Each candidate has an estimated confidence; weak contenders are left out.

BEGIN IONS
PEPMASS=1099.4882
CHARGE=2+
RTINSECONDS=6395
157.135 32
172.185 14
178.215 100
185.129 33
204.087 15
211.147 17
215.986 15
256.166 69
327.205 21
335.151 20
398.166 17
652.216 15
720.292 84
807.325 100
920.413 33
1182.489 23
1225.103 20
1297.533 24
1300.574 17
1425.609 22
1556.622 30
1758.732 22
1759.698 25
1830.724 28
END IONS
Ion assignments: 335.151 = y2 | 720.292 = y6 | 807.325 = y7 | 920.413 = y8 | 1297.533 = y11 | 1425.609 = y12 | 1556.622 = y13 | 185.129 = b2 | 256.166 = b3 | 157.135 = a2
Potential peptides:
1) AIAIASDMQDDFISPC(+57.02)GAC(+57.02)R (confidence 0.99)
Mods: carbamidomethylation on C16 and carbamidomethylation on C19 | Monoisotopic mass: 2196.9602 Da | Precursor mass error: +0.7 ppm | Bond coverage: 9 of 19 | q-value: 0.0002 | Order taken from the database: A1-I2, I4-D7, D10-F12, P15-A18, C19-R20

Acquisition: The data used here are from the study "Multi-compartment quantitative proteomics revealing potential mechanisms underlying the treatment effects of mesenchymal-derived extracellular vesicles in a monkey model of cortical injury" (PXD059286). This sample is of Macaca mulatta origin. Sample details: material: depleted plasma; health: cortical injury of primary motor cortex; time: 14 days after injury (before second infusion). Proteins were proteolysed with trypsin. Setup: Orbitrap Fusion Lumos, HCD.